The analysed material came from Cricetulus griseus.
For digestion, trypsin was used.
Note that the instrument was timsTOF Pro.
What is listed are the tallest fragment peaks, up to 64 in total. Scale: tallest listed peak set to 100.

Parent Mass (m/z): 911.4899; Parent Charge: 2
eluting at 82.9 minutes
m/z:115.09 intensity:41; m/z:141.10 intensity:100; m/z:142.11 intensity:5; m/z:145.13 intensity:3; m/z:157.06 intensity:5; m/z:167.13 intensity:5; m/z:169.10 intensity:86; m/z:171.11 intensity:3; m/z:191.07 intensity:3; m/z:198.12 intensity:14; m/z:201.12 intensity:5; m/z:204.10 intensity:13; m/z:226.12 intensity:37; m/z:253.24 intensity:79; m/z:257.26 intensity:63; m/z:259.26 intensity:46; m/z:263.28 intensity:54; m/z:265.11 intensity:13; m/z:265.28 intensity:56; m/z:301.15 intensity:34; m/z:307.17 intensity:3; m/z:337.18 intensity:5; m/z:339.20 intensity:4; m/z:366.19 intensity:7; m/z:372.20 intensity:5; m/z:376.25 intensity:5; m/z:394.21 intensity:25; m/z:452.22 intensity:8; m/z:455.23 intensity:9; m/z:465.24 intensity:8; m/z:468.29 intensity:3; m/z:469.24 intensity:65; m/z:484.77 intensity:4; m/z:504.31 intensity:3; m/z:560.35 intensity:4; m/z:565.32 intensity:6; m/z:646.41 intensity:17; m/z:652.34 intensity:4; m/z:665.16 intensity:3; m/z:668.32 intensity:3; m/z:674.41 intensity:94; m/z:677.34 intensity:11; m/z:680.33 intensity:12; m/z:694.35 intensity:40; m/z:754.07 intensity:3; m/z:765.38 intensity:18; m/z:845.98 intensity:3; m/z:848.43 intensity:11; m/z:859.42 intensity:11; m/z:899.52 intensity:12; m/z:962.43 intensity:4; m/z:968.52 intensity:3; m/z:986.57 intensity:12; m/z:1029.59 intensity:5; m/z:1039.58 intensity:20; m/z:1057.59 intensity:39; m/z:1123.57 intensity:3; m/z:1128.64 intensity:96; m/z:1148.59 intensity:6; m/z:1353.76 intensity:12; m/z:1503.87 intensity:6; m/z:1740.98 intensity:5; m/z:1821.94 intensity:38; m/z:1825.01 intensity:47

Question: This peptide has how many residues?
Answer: It contains 17 residues.

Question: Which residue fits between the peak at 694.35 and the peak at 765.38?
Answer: With a residue mass of 71.04, alanine (A) matches the gap of 71.03.

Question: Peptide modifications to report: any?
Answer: Yes - a TMTpro tag on the N-terminus.

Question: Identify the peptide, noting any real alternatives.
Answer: (+304.21)-AGAGLPQSAAPQPAPAN
P(correct): 99%
Alternatives: -

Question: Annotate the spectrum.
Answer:
- 204.10: y2
- 301.15: y3
- 469.24: y5
- 694.35: y7
- 765.38: y8
- 1148.59: y12
- 376.25: b1
- 504.31: b3
- 674.41: b5
- 899.52: b7
- 986.57: b8
- 1057.59: b9
- 1128.64: b10
- 1353.76: b12
- 452.22: y5-17
- 677.34: y7-17
- 1039.58: b9-18
- 394.21: internal APQP

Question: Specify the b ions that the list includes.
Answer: b1, b3, b5, b7, b8, b9, b10 and b12.

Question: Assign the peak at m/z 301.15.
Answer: It is y3 at m/z 301.15: the last 3 residues (PAN), charge 1+.